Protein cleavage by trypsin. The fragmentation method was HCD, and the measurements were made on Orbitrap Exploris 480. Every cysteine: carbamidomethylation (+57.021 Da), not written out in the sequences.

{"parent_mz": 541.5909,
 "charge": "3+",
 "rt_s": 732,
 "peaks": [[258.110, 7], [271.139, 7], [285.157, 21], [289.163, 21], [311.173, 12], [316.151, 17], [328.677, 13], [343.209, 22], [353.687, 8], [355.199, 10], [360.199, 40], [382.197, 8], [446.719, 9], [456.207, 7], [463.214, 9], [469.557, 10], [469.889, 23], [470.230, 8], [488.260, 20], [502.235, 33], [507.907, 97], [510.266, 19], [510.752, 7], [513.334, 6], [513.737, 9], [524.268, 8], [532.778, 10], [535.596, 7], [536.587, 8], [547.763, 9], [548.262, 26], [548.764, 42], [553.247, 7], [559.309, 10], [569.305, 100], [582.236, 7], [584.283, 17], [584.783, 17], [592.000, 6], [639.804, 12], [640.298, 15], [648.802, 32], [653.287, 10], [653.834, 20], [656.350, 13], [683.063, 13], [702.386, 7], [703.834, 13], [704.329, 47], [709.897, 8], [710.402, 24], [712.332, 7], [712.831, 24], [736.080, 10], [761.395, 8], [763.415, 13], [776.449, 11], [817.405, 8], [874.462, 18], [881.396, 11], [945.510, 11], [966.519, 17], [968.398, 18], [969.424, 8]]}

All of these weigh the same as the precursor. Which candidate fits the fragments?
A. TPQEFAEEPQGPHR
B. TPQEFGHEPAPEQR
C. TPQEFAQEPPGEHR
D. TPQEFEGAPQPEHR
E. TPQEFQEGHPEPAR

Candidate E: TPQEFQEGHPEPAR. Totals of matched b and y ions: 5 for A, 5 for B, 5 for C, 6 for D and 11 for E.

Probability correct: 0.99
Peak annotations:
ion	m/z
y5	569.31
y13+++	507.91
y12-NH3++	704.33
y9-NH3++	502.24
y11++	648.80
y12++	712.83
y3	343.21
y5++	285.16
y10++ isotope	584.78
y10++	584.28
y11-NH3++	640.30
y12-H2O++	703.83
y11-H2O++	639.80
y8++	446.72
y6++	353.69
y7++	382.20
y9++	510.75
b4	456.21